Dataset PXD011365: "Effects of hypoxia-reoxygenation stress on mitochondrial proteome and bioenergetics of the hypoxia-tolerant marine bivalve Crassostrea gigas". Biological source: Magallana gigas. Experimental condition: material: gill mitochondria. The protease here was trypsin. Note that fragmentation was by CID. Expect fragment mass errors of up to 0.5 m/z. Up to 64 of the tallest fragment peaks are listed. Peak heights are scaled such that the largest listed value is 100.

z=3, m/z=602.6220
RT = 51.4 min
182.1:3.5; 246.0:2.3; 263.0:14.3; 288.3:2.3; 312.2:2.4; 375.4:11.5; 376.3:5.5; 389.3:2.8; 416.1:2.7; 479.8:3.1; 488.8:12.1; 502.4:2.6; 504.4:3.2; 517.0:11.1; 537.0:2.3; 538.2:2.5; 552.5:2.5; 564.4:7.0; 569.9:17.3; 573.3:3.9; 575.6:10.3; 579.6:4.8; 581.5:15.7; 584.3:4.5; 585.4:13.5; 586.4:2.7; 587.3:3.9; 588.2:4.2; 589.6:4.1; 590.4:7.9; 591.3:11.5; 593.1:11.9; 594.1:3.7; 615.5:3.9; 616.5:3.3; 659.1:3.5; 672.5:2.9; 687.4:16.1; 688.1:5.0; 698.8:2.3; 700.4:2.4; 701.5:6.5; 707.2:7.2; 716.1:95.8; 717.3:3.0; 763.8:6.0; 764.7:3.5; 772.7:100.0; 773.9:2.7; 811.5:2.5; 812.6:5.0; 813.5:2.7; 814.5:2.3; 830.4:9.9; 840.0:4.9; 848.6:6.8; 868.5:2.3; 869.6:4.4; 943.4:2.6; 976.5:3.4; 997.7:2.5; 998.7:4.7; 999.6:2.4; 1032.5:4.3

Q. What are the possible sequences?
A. DM[+15.9949]LGGNGISDEYHIIR 0.99

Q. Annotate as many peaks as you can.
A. b2 = 263.0; y2 = 288.3; b10 2+ = 488.8; y8 2+ = 517.0; y9 2+ = 573.3; b6-NH3 = 587.3; y10-H2O 2+ = 593.1; y11 2+ = 659.1; y12 2+ = 687.4; y5 = 701.5; y13 2+ = 716.1; y14 2+ = 772.7; y6 = 830.4; b10 = 976.5; y8 = 1032.5

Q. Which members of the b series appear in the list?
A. b2 and b10.

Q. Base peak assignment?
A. At m/z 772.7 the ion is y14 2+, which denotes the last 14 residues (LGGNGISDEYHIIR), charge 2+.